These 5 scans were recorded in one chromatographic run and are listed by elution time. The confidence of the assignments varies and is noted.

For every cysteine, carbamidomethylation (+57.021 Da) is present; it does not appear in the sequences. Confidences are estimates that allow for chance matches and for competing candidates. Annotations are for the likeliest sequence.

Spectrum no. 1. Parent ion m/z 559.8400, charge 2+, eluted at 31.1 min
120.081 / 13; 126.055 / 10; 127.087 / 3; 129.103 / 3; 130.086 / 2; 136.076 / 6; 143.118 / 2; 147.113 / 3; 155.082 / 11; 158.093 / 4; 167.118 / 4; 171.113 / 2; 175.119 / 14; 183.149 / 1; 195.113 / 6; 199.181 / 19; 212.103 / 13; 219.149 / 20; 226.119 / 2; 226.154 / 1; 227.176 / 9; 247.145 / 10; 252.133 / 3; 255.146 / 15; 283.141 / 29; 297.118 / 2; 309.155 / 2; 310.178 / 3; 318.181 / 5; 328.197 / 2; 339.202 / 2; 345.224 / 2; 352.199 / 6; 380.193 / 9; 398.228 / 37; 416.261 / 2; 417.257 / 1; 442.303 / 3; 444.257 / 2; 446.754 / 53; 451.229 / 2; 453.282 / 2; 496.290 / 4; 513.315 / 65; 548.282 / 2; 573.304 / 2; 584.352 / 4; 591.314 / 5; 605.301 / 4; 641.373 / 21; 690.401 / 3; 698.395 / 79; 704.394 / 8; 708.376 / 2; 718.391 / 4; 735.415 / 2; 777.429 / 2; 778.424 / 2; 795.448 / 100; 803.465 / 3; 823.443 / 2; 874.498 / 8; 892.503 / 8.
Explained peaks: 127.087 (PG-CO internal) | 143.118 (GL-CO internal) | 155.082 (PG internal) | 158.093 (y1-NH3) | 167.118 (PP-CO internal) | 171.113 (GL internal) | 175.119 (y1) | 195.113 (PP internal) | 199.181 (a2) | 212.103 (PGG internal) | 226.119 (GAP internal) | 227.176 (b2) | 252.133 (PPG internal) | 283.141 (PGGA internal) | 309.155 (PPGG internal) | 328.197 (y3-NH3) | 339.202 (PAGL internal) | 345.224 (y3) | 380.193 (PPGGA internal) | 398.228 (y9++) | 416.261 (y4) | 446.754 (y10++) | 451.229 (PGGAPA internal) | 496.290 (y5-NH3) | 513.315 (y5) | 584.352 (y6) | 641.373 (y7) | 698.395 (y8) | 778.424 (y9-NH3) | 795.448 (y9) | 892.503 (y10)
Rank 1: LLPPGGAPAGLR
Match probability: 0.99
PTMs: none | Elemental formula: C51H87N15O13 | Error: +4.2 ppm | Taxon: Homo sapiens | Neutral mass: 1117.665 Da | Order not fixed by the main ion series: G10-L11

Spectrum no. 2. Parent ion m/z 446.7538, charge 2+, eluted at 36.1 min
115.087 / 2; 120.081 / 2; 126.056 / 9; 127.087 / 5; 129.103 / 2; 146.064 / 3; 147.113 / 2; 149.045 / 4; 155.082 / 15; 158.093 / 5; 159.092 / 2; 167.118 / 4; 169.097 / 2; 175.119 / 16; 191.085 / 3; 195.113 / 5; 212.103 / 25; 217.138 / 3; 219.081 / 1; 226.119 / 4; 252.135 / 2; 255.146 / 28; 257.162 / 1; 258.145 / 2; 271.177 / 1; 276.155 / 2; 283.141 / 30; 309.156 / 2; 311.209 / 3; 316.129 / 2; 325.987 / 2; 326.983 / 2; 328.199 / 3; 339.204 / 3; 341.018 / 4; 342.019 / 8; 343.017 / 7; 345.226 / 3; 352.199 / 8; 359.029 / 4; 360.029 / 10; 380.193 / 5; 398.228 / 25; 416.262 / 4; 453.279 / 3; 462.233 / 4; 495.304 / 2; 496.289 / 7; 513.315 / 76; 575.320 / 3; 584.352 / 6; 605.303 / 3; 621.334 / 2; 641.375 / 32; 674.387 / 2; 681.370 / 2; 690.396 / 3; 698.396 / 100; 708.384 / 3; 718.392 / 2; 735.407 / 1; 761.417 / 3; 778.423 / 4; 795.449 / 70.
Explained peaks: 127.087 (PG-CO internal) | 155.082 (PG internal) | 158.093 (y1-NH3) | 167.118 (a2) | 169.097 (AP internal) | 175.119 (y1) | 195.113 (b2) | 212.103 (PGG internal) | 226.119 (GAP internal) | 252.135 (b3) | 257.162 (y5++) | 271.177 (y2-NH3) | 283.141 (PGGA internal) | 309.156 (b4) | 328.199 (y3-NH3) | 339.204 (PAGL internal) | 345.226 (y3) | 352.199 (a5) | 380.193 (b5) | 398.228 (y9++) | 416.262 (y4) | 496.289 (y5-NH3) | 513.315 (y5) | 584.352 (y6) | 605.303 (b8) | 641.375 (y7) | 681.370 (y8-NH3) | 690.396 (a9) | 698.396 (y8) | 718.392 (b9) | 778.423 (y9-NH3) | 795.449 (y9)
Rank 1: PPGGAPAGLR
Match probability: 0.99
PTMs: none | Elemental formula: C39H65N13O11 | Error: +0.4 ppm | Taxon: Homo sapiens | Neutral mass: 891.493 Da | Order not fixed by the main ion series: none

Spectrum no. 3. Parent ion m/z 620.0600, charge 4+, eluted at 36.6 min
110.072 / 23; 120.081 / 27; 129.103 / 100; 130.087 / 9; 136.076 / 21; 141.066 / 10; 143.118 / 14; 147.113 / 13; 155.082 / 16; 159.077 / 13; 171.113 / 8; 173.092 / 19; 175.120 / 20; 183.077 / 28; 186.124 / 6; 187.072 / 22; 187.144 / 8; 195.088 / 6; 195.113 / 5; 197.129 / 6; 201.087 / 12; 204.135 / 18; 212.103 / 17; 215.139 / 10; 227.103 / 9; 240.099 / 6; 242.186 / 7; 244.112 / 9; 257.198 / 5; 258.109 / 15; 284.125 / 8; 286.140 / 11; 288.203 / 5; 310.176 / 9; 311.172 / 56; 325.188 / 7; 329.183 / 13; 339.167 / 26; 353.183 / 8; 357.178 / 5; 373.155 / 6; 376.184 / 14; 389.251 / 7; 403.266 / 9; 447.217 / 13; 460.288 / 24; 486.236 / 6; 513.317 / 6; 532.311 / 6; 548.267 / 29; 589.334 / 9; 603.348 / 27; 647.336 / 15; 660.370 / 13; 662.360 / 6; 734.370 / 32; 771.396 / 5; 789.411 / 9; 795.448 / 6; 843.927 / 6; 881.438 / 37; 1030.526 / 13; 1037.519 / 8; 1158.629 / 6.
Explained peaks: 110.072 (H immonium) | 175.120 (y1) | 186.124 (y3-H2O++) | 288.203 (y2) | 389.251 (y3) | 460.288 (y4) | 589.334 (y5) | 660.370 (y6) | 662.360 (y12-H2O++) | 771.396 (y7-H2O) | 789.411 (y7)
Rank 1: (+42.01)-ITGPEGHELCRPEAVEAEATLR
Match probability: 0.90
PTMs: acetylation on the N-terminus | Elemental formula: C104H169N31O37S | Error: +3.7 ppm | Taxon: Homo sapiens | Neutral mass: 2476.211 Da | Order not fixed by the main ion series: I1-V15
Likely co-fragmented peptide: EAGVFSVTAGDGK, charge 2, m/z 619.31; its peaks: 147.113 (y1) | 201.087 (b2) | 204.135 (y2) | 258.109 (b3) | 357.178 (b4) | 376.184 (y4) | 447.217 (y5) | 548.267 (y6) | 647.336 (y7) | 734.370 (y8) | 881.438 (y9)

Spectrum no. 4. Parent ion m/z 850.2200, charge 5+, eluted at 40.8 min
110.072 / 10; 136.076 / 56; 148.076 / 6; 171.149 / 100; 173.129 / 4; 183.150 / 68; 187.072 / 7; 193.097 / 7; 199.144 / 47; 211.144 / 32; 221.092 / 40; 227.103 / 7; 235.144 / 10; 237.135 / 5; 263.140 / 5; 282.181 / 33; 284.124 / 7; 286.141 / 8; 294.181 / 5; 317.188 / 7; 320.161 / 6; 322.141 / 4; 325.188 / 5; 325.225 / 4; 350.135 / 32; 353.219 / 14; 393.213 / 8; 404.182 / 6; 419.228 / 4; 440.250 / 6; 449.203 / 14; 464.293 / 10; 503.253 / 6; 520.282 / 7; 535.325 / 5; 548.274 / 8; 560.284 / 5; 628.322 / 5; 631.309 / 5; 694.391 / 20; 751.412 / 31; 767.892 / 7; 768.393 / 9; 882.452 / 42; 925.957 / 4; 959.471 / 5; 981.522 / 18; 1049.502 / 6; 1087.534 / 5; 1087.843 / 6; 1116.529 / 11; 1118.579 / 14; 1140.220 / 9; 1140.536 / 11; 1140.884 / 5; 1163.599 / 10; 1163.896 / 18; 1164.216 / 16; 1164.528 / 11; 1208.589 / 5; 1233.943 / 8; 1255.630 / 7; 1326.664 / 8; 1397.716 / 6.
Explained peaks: 110.072 (H immonium) | 136.076 (Y immonium) | 171.149 (a2) | 183.150 (PI-CO internal) | 187.072 (GE internal) | 193.097 (YG-CO internal) | 199.144 (b2) | 211.144 (PI internal) | 221.092 (YG internal) | 227.103 (EP internal) | 235.144 (VY-CO internal) | 237.135 (HV internal) | 263.140 (VY internal) | 282.181 (PIA internal) | 284.124 (GEP internal) | 320.161 (VYG internal) | 350.135 (YGE internal) | 353.219 (PIAA internal) | 419.228 (b4) | 440.250 (PIAAS internal) | 449.203 (VYGE internal) | 548.274 (b5) | 628.322 (y11++) | 694.391 (y6) | 751.412 (y7) | 767.892 (y14++) | 768.393 (y14++ isotope) | 882.452 (y8) | 981.522 (y9) | 1049.502 (y27+++) | 1118.579 (y10) | 1255.630 (y11) | 1326.664 (y12) | 1397.716 (y13)
Rank 1: VVYGEPIAASLGTDGTHYWNKEWHHAAHHVMGPPLRPD at M+1
Match probability: 0.80
Alternative assignments: VVYGEPIAASLGTDGTHYWN(+0.98)KEWHHAAHHVMGPPLRPD (confidence 0.10)
Deamidation and a 13C precursor both add about 1 Da.
Taxon: Homo sapiens | Neutral mass: 4246.064 Da (M+1 peak)

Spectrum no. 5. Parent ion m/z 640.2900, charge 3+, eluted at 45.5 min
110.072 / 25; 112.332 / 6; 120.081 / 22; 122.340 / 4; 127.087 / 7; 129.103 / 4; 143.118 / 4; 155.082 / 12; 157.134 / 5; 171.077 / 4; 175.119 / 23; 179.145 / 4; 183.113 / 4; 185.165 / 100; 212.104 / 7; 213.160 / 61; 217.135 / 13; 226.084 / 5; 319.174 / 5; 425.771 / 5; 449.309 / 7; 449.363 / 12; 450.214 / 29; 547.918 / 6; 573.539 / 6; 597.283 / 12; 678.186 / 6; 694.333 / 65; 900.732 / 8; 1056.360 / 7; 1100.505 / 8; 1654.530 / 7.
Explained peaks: 110.072 (H immonium) | 120.081 (F immonium) | 175.119 (y1) | 319.174 (y3) | 450.214 (y4) | 597.283 (y5) | 694.333 (y6) | 1100.505 (y9)
Rank 1: GGIDTHTHMQFPFMGSR
Match probability: 0.90
PTMs: none | Elemental formula: C83H123N25O24S2 | Error: -6.9 ppm | Taxon: Homo sapiens | Neutral mass: 1917.848 Da | Order not fixed by the main ion series: G1-H8, M9-F11, G15-S16

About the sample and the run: In terms of species, the sample is from Homo sapiens. The spectra were recorded with HCD fragmentation.